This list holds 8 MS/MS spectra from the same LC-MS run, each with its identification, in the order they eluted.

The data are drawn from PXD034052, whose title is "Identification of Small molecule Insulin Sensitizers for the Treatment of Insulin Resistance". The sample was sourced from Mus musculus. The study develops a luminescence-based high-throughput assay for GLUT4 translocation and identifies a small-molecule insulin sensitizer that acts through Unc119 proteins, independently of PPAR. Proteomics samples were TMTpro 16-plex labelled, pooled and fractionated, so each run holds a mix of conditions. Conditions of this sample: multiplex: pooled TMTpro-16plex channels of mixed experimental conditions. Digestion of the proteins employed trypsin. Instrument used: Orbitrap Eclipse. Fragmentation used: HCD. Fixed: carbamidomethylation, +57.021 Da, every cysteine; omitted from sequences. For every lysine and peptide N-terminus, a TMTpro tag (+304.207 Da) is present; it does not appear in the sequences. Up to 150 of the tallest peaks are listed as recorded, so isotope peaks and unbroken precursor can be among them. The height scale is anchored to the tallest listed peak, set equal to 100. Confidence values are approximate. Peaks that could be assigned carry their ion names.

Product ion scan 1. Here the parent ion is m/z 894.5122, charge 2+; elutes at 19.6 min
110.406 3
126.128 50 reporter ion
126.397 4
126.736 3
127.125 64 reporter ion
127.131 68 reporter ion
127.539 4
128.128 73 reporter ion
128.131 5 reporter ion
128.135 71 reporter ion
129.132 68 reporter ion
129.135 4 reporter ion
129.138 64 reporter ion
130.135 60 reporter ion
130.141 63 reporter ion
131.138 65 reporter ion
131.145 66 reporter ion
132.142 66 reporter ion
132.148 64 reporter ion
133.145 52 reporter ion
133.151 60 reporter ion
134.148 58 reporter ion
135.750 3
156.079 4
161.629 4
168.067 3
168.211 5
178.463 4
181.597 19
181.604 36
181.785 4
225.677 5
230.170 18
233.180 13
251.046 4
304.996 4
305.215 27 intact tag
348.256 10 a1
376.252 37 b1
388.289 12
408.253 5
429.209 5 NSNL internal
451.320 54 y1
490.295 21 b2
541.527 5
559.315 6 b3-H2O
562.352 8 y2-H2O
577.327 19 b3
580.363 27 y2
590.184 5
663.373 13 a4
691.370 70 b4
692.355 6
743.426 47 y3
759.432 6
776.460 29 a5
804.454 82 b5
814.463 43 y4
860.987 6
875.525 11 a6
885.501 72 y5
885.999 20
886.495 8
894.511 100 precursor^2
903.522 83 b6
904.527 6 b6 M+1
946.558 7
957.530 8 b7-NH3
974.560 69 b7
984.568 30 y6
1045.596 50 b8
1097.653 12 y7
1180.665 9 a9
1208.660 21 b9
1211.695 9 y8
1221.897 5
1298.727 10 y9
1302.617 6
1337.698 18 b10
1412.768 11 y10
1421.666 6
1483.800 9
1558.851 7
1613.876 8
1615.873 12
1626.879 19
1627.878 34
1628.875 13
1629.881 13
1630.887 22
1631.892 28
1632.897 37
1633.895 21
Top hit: ANSNLVAAYEK (almost certain)

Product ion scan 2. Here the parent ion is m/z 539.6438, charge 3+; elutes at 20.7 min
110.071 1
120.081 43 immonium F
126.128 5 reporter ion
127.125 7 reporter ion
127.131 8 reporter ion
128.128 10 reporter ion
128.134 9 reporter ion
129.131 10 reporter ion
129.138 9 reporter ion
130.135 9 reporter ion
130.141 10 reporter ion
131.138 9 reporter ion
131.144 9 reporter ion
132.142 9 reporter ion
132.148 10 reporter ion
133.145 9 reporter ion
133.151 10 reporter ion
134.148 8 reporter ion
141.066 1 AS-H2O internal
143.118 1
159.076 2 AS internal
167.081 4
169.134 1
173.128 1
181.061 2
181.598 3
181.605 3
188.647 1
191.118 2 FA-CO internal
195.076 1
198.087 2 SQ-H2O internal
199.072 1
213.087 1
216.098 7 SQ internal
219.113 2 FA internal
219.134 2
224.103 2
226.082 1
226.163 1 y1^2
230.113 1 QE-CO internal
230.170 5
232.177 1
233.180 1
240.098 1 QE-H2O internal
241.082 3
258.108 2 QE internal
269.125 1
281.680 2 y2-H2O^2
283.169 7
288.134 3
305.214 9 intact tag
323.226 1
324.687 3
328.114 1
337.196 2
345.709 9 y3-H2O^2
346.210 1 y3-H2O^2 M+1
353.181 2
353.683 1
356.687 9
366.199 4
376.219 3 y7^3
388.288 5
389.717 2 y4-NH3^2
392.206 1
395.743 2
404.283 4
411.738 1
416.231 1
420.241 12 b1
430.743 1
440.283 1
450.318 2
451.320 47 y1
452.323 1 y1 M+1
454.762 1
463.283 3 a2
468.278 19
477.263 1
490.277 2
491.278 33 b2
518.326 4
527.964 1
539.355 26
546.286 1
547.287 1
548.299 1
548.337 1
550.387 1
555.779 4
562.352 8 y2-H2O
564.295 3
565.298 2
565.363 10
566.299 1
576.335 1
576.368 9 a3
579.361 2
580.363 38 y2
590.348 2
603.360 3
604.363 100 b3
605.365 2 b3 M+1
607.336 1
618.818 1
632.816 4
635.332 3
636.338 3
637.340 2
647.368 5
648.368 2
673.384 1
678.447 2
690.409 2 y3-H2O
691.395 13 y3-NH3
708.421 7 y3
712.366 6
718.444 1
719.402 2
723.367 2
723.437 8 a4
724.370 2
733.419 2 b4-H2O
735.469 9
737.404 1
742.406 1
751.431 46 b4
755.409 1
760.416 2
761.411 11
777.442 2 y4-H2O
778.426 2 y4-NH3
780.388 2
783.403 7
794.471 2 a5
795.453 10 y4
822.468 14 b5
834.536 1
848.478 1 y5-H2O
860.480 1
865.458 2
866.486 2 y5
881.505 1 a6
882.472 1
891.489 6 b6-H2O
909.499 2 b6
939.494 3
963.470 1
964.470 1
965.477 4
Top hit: DALFASQEK (almost certain)

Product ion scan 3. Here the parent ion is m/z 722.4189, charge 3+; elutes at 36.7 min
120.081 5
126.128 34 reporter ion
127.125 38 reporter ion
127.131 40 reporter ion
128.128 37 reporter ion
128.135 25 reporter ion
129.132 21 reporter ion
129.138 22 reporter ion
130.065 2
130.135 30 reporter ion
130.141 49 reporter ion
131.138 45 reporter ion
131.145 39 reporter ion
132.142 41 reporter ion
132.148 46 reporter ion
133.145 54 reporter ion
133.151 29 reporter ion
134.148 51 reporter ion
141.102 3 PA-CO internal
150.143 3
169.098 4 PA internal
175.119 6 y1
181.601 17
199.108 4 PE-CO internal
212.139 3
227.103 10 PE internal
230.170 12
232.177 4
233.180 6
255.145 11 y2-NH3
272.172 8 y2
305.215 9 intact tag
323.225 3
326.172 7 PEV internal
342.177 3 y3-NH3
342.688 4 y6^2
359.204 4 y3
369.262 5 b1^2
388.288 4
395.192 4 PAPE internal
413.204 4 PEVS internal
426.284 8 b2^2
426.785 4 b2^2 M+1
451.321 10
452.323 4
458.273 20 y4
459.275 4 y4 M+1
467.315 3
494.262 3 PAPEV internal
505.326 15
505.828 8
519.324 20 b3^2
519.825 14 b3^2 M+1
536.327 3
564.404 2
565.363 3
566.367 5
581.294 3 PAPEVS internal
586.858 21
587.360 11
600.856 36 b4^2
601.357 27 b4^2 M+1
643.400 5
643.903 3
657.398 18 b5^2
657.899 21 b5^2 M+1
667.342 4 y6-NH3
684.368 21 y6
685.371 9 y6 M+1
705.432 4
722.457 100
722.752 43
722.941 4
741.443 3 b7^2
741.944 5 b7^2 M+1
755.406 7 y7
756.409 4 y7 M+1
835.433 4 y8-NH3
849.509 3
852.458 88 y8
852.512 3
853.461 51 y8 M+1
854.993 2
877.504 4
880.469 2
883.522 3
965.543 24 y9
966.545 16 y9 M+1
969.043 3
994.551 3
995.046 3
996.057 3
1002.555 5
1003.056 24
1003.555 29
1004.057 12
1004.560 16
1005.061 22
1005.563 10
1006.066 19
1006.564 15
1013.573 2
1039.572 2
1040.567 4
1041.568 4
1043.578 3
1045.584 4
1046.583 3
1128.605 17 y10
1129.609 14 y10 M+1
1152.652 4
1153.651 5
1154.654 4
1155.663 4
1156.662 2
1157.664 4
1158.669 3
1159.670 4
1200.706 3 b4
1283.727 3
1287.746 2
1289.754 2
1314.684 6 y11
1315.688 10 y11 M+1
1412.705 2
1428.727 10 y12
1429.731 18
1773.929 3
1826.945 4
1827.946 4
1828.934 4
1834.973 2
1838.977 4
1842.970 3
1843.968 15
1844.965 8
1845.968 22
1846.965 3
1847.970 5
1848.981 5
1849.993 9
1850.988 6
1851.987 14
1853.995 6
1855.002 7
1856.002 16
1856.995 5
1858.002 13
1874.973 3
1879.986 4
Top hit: KNWYLPAPEVSPR (almost certain)

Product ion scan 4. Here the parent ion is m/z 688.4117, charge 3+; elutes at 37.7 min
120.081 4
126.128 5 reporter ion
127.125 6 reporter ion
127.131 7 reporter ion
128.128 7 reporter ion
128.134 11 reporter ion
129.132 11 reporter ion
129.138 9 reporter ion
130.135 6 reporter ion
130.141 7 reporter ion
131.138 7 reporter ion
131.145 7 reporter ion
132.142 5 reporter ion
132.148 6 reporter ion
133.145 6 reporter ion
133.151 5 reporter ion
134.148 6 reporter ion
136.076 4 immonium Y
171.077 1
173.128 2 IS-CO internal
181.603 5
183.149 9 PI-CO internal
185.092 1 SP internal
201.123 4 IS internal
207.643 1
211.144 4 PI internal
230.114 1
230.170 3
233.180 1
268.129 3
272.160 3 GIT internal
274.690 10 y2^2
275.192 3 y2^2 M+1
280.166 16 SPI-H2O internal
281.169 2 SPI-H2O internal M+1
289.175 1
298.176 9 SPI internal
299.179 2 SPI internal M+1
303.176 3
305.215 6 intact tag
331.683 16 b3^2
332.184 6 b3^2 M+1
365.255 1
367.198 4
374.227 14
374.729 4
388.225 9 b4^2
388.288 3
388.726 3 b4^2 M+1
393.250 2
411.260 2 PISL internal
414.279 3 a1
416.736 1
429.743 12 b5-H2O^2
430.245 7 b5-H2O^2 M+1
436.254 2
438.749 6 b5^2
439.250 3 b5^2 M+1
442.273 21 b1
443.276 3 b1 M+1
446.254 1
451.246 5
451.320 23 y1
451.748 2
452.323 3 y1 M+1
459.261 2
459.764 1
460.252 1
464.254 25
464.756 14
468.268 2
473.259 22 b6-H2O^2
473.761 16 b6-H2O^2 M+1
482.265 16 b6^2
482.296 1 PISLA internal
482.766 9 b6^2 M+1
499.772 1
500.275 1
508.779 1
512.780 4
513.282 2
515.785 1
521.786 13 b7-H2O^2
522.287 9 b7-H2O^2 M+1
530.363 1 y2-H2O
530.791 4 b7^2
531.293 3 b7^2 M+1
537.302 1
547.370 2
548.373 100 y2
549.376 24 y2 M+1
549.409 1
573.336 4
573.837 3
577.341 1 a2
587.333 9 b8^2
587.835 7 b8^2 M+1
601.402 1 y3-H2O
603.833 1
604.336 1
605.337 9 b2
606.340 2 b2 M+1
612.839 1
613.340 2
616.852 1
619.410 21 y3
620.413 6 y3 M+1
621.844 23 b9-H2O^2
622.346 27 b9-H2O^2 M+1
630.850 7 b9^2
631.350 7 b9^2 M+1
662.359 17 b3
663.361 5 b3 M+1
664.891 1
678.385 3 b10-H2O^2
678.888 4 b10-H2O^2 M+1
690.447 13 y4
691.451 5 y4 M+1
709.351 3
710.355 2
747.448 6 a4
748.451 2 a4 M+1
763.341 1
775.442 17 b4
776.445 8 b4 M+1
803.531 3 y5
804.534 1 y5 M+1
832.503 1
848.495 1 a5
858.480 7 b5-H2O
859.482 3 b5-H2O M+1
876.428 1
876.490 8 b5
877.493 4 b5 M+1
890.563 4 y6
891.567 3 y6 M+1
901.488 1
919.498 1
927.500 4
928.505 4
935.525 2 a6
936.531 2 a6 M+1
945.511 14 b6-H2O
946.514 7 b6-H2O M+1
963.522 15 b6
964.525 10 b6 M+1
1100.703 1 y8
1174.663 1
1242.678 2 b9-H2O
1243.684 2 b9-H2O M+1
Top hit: HYGITSPISLAAPK (almost certain)

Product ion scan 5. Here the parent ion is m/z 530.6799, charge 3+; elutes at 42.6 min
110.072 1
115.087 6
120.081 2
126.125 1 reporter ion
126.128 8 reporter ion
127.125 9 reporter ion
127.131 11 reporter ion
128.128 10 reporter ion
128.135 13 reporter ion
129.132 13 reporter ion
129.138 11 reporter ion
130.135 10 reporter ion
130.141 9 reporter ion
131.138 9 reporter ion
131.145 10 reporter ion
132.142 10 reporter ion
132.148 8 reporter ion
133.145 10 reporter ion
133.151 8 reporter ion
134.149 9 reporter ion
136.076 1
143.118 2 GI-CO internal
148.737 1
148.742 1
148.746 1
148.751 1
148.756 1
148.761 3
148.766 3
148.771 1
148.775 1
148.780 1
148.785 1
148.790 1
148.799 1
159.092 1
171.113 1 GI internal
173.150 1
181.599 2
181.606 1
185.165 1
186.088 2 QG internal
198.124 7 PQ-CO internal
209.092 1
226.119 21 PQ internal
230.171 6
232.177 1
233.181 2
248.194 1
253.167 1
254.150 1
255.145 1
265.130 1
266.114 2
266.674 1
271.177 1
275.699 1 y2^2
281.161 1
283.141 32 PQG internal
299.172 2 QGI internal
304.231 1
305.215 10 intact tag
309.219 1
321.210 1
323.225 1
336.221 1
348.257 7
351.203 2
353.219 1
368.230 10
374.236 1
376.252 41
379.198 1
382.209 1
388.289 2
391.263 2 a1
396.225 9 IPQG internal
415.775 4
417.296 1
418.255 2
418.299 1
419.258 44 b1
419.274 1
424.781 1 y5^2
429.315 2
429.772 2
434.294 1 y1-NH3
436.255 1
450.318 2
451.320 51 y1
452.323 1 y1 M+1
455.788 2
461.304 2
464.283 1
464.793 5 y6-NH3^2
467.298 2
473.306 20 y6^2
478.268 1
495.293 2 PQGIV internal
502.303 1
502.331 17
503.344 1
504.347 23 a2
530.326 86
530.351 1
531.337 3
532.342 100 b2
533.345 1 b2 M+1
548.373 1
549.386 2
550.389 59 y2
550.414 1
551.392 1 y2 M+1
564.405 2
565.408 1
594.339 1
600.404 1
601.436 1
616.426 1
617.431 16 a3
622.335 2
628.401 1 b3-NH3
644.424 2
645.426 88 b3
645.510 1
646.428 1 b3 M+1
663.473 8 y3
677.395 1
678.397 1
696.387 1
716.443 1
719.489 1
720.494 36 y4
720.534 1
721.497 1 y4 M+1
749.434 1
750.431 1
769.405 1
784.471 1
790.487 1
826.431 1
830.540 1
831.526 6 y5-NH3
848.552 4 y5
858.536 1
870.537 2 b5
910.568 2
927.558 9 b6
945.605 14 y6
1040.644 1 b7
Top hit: NLIPQGIVK (almost certain)

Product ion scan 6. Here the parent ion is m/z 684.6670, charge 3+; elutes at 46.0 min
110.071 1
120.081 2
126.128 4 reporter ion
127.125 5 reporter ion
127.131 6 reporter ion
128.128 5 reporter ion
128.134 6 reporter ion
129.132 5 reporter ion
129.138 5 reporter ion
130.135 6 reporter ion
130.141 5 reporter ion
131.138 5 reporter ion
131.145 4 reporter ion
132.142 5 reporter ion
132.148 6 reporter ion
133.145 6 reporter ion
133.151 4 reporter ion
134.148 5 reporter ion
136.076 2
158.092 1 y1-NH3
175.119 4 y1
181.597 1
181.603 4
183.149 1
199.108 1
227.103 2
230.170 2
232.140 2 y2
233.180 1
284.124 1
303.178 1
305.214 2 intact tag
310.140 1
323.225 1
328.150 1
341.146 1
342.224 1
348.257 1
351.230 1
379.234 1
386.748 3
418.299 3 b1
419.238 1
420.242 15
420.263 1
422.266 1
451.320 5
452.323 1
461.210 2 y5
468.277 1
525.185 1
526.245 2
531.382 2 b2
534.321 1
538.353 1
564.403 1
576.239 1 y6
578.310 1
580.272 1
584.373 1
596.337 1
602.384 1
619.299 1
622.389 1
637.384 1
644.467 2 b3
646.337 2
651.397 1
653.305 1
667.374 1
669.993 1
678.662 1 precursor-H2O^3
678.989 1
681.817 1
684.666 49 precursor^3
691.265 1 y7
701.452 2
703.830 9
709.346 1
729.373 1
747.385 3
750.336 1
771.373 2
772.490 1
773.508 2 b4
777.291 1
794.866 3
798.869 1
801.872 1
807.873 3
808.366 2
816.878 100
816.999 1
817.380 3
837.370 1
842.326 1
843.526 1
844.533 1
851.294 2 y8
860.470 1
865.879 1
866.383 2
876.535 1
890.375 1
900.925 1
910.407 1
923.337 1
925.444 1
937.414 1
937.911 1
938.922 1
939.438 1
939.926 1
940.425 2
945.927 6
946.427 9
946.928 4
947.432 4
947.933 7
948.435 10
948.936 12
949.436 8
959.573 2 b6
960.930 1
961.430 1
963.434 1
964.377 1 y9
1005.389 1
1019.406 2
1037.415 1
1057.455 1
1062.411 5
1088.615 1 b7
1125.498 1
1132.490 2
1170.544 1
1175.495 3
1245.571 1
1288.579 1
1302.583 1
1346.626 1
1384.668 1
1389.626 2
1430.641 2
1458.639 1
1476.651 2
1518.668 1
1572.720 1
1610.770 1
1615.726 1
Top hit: LLLEADELCDDGGDGR (highly likely)

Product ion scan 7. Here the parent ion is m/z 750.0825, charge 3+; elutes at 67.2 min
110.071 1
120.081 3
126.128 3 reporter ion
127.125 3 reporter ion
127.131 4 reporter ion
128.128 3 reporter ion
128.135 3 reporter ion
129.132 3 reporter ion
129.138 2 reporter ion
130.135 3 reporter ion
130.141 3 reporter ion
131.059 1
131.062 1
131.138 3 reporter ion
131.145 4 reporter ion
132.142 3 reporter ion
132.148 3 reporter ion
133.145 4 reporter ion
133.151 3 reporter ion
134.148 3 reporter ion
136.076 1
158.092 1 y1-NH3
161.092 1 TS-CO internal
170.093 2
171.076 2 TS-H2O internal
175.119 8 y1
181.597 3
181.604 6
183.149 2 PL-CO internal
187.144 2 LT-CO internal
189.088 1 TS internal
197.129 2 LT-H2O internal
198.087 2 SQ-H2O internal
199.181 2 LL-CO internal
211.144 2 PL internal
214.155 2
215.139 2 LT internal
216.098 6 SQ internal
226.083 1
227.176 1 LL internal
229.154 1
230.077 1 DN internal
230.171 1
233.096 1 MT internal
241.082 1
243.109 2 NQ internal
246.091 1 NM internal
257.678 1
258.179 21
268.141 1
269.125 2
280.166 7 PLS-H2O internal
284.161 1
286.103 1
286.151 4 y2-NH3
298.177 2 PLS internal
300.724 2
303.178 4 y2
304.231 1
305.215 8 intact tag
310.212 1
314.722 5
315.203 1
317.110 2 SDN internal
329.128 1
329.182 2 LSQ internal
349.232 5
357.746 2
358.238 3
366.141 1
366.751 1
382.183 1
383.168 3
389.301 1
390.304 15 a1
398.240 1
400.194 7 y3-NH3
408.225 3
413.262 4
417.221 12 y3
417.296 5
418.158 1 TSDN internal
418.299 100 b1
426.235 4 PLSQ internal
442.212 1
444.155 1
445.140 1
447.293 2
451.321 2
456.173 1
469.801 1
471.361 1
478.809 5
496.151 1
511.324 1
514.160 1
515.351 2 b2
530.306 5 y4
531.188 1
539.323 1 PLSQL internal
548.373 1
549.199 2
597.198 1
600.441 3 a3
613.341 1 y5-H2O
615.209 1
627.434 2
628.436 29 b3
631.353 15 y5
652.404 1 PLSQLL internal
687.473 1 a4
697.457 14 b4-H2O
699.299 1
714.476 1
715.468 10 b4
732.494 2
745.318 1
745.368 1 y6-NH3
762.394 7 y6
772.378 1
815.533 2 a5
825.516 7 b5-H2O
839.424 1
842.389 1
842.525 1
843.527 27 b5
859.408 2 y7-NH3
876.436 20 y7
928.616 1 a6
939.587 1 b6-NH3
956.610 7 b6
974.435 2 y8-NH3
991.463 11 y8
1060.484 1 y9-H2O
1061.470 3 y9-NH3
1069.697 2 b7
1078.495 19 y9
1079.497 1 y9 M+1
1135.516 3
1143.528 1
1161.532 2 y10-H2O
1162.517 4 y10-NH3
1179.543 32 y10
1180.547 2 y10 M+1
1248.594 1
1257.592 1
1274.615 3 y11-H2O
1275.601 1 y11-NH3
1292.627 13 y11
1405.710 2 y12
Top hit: IPLSQLLTSDNMTINQR (almost certain)

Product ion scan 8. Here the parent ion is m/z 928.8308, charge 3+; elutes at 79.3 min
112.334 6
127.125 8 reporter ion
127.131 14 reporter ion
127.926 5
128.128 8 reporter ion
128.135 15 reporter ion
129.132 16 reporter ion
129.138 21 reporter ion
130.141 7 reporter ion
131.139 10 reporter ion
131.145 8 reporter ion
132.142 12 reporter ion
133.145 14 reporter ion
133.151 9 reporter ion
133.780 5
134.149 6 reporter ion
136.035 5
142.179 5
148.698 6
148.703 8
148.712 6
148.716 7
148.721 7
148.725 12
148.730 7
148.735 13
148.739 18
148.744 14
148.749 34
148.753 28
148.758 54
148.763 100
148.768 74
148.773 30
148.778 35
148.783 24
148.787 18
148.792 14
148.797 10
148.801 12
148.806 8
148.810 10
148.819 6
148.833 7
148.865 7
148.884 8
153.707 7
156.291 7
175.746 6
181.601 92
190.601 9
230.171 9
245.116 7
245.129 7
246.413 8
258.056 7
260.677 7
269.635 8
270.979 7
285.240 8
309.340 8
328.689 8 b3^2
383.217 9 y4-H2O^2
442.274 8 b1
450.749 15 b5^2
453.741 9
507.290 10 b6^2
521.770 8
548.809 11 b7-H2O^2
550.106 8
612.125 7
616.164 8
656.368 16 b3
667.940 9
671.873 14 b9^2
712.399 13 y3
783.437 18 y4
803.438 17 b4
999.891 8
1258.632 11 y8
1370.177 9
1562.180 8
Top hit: HVDFPLTLDLAPFCAATCK (highly likely)